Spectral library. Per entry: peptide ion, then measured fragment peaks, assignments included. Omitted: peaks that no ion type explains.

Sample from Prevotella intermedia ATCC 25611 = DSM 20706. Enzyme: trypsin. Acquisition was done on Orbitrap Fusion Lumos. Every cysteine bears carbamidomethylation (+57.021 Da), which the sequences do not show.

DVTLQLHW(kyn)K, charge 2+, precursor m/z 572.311
86.096: 87 = Imm-L/I
110.071: 113 = Imm-H
129.102: 112 = y1-H2O
130.086: 53 = y1-NH3
147.113: 93 = y1
173.128: 109 = int(VT-CO)
187.108: 999 = a2
187.144: 194 = int(TL-CO)
201.123: 133 = int(VT)
215.102: 324 = b2
215.139: 80 = int(TL)
242.150: 65 = int(LQ)
251.150: 54 = int(LH)
288.156: 45 = a3
298.140: 152 = b3-H2O
316.150: 189 = b3
320.161: 83 = y2-NH3
328.141: 102 = int(HW(kyn))
337.187: 144 = y2
343.198: 72 = int(TLQ)
379.209: 55 = int(QLH)
411.224: 61 = b4-H2O
465.264: 126 = y7++
474.246: 251 = y3
492.293: 36 = int(LQLH)
587.330: 149 = y4
698.362: 128 = y5-NH3
715.388: 244 = y5
828.472: 207 = y6
929.519: 453 = y7
Assignment confidence: 0.90